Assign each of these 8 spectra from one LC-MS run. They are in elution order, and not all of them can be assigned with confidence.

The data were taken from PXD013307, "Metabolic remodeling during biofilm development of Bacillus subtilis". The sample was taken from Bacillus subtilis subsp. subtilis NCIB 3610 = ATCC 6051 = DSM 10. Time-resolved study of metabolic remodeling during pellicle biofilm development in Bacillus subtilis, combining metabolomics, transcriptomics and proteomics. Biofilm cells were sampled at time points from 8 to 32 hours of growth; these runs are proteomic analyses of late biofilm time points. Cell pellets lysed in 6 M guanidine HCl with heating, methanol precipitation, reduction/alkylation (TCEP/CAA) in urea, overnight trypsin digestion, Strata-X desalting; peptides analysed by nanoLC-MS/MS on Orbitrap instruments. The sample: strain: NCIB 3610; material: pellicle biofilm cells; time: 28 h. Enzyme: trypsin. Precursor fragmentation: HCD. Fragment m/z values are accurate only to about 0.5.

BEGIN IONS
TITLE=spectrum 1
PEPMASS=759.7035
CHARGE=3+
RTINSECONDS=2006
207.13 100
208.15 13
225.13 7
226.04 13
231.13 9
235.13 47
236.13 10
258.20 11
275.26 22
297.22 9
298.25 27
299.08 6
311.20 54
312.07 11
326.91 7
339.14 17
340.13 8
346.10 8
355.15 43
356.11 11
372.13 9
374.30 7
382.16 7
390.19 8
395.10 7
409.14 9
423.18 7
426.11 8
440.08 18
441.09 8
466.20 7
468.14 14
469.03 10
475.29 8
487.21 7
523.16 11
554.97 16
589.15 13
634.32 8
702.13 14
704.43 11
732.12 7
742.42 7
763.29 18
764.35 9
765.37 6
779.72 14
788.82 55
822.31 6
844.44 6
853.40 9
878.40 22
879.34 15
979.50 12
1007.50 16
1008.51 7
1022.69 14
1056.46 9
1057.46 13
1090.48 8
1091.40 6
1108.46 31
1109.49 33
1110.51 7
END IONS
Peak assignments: 275.26: y2 +KK, 374.30: y3 +V, 475.29: y4 +T, 589.15: y5 +N, 763.29: y7 +SS, 382.16: y7(2+), 878.40: y8 +D, 1007.50: y9 +E, 1108.46: y10 +T, 554.97: y10(2+), 704.43: y13(2+) +EGI, 788.82: y15(2+) +PA, 235.13: b2 +YA, 702.13: b7, 1056.46: b11, 258.20: y2-NH3, 1090.48: y10-H2O, 207.13: a2, 764.35: y7 13C, 1008.51: y9 13C
Match: YALDGAE[Dehydrated]PAEGITEDSSNTVKK, probability 65% / YALD[Dehydrated]GAEPAEGITEDSSNTVKK, probability 15%
Localization is not certain.

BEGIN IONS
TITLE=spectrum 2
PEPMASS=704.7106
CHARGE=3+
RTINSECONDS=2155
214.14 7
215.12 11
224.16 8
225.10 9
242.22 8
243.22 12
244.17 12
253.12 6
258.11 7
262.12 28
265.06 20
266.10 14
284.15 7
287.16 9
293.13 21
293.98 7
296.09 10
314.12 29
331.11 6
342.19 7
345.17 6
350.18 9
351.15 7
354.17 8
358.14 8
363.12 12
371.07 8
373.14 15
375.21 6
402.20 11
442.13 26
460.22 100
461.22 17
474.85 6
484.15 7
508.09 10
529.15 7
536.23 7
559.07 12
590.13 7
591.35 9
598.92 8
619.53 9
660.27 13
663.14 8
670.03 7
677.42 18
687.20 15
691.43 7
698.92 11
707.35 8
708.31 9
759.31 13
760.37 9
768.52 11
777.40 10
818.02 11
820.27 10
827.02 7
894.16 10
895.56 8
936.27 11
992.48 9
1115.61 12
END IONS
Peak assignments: 262.12: y2 +DK, 363.12: y3 +T, 460.22: y4 +P, 660.27: y6 +TV, 759.31: y7 +V, 992.48: y16(2+), 242.22: b2 +KI, 371.07: b3 +E, 677.42: b10(2+), 777.40: b12(2+) +VT, 827.02: b13(2+) +V, 345.17: y3-H2O, 442.13: y4-H2O, 224.16: b2-H2O, 225.10: b2-NH3, 354.17: b3-NH3, 768.52: b12-H2O(2+), 818.02: b13-H2O(2+), 214.14: a2, 698.92: precursor-H2O(3+), 461.22: y4 13C
Match: KIEYLDK[Butyryl]TYEVTVPTDK, probability 65%

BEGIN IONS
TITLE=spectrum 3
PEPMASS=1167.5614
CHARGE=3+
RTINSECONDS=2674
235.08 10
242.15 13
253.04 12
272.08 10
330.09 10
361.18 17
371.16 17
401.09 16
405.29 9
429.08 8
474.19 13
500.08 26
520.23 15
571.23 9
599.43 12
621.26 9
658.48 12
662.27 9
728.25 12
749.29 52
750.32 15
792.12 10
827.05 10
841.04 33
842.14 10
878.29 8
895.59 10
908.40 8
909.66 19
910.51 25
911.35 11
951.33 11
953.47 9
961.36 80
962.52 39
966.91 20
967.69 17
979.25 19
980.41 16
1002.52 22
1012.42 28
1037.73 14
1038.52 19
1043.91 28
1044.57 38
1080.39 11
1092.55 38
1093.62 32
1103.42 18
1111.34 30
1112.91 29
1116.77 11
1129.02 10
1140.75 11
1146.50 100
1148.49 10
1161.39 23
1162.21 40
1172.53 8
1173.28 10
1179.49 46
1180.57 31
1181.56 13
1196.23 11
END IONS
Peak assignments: 361.18: y3 +GER, 474.19: y4 +L, 621.26: y5 +F, 749.29: y13(2+), 1044.57: y19(2+), 1112.91: y20(2+) +H, 1148.49: y21(2+) +A, 242.15: b3 +VAA, 371.16: b4 +E, 500.08: b5 +E, 599.43: b6 +V, 728.25: b7 +E, 1092.55: b10 +NHL, 841.04: b16(2+), 909.66: b17(2+) +H, 966.91: b18(2+) +D, 1002.52: b19(2+) +A, 1161.39: b22(2+) +AM[Oxidation]V
Match: VAAEEVENHLLAHPAVHDAAM[Oxidation]VSMPDQ[Deamidated]FLGER, probability 80%

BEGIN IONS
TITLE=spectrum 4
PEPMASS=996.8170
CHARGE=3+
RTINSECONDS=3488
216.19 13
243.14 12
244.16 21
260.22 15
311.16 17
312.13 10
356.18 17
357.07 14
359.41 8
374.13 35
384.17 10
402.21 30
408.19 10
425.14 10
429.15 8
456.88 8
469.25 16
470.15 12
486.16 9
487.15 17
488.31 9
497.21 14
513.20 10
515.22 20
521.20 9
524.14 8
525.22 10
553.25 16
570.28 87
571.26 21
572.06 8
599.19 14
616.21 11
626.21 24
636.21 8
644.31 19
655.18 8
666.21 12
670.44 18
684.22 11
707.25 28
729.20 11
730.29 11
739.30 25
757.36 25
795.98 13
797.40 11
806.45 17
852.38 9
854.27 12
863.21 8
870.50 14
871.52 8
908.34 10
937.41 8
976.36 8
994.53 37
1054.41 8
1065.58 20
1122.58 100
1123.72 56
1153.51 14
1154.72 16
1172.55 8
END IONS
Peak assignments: 260.22: y2 +IK, 636.21: y5 +TQM[Oxidation], 854.27: y7 +SM, 1153.51: y10 +GLE, 408.19: b4, 521.20: b5 +I, 684.22: b6 +Y, 797.40: b7 +L, 456.88: b8(2+) +D, 243.14: y2-NH3
Match: NGHVIYLDSATWYLSGGGLESMTQM[Oxidation]IK isolated at M+1, probability 45% / NGHVIYLDSATWYLSGGGLESM[Oxidation]TQMIK isolated at M+1, probability 35%
Localization is not certain.

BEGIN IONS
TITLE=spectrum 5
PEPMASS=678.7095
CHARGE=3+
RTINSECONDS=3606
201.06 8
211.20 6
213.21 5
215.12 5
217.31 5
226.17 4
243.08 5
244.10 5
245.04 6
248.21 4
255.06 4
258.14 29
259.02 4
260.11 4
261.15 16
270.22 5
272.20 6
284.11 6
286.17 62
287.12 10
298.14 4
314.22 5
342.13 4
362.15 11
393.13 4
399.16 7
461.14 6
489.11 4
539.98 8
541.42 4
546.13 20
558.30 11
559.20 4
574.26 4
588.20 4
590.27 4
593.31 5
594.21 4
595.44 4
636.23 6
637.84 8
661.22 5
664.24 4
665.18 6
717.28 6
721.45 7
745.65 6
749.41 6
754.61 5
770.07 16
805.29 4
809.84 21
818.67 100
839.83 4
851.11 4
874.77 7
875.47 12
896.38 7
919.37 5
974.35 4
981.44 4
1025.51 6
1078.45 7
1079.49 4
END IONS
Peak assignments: 261.15: y2 +NK, 362.15: y3 +T, 558.30: y5 +PV, 574.26: y9(2+), 770.07: y12(2+) +PFF, 818.67: y13(2+) +P, 546.13: y13(3+), 875.47: y14(2+) +L, 286.17: b2 +VW, 399.16: b3 +L, 593.31: b5 +PP, 243.08: y2-H2O, 244.10: y2-NH3, 258.14: a2, 809.84: y13-NH3(2+) or y13-H2O(2+), 559.20: y5 13C
Match: VWLPPFFIDK[Butyryl]YPVTNK, probability 70%

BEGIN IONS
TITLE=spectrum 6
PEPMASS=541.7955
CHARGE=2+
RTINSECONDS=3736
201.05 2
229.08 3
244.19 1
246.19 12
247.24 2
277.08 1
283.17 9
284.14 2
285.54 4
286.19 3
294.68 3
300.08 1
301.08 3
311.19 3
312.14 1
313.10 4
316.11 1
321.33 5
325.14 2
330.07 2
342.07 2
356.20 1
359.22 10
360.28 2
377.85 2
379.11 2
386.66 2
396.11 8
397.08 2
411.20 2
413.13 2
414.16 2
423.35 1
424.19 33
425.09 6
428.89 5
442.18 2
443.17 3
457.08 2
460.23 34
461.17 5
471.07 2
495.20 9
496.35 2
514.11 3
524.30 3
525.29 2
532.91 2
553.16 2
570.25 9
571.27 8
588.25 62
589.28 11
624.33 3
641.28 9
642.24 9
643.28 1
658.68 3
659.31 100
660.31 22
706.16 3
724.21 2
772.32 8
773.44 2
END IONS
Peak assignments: 359.22: y3 +PDK, 460.23: y4 +T, 588.25: y5 +K, 294.68: y5(2+), 659.31: y6 +A, 772.32: y7 +L, 311.19: b2 +YF, 424.19: b3 +L, 495.20: b4 +A, 442.18: y4-H2O, 443.17: y4-NH3, 570.25: y5-H2O, 641.28: y6-H2O, 283.17: a2, 396.11: a3, 360.28: y3 13C, 425.09: b3 13C, 461.17: y4 13C, 496.35: b4 13C, 589.28: y5 13C, 660.31: y6 13C, 773.44: y7 13C
Match: YFLAKTPDK, probability 90%

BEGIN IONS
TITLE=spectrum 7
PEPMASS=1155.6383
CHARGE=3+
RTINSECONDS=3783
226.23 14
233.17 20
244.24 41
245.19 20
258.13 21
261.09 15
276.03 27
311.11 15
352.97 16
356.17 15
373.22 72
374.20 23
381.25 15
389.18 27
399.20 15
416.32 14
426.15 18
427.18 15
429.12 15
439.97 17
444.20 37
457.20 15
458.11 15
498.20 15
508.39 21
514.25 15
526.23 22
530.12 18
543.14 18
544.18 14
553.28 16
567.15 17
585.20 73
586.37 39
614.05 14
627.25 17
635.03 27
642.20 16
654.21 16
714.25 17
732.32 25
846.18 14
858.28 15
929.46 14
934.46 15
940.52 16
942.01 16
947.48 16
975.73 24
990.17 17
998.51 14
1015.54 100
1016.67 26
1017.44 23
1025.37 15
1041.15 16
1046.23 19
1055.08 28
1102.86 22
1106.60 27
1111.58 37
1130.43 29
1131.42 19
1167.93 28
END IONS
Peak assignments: 276.03: y2 +EK, 389.18: y3 +L, 585.20: y5 +PV, 732.32: y6 +F, 1015.54: y9 +PSV, 508.39: y9(2+), 1130.43: y10 +D, 975.73: y26(3+), 444.20: b4, 654.21: b6 +PL, 934.46: b17(2+), 1055.08: b19(2+) +QL, 1111.58: b20(2+) +L, 1167.93: b21(2+) +I, 258.13: y2-H2O, 426.15: b4-H2O, 998.51: b18(2+) or y9-NH3, 1016.67: y9 13C, 1131.42: y10 13C
Match: KSDIPLLTQHFLSN[Deamidated]SGQQLLIDPSVFPVLEK, probability 55% / KSDIPLLTQHFLSNSGQ[Deamidated]QLLIDPSVFPVLEK, probability 15% / KSDIPLLTQ[Deamidated]HFLSNSGQQLLIDPSVFPVLEK, probability 5% / KSDIPLLTQHFLSNSGQQLLIDPSVFPVLEK isolated at M+1, probability 5%
The extra dalton could be deamidation or an isotope peak.

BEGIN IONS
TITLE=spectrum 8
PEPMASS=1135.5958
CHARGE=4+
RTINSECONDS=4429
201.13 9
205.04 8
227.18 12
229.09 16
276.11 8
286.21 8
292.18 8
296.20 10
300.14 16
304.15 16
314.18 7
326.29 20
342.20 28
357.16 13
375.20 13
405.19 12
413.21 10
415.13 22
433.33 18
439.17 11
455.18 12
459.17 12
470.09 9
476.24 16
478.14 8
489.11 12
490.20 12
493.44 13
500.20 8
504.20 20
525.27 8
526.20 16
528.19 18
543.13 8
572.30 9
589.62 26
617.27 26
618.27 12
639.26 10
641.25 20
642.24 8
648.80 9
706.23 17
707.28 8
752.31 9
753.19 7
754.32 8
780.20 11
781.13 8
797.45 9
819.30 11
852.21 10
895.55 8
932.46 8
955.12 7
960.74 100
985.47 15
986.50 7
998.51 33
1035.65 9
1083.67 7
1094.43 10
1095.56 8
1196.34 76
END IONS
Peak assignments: nothing assigned
Match: no peptide assigned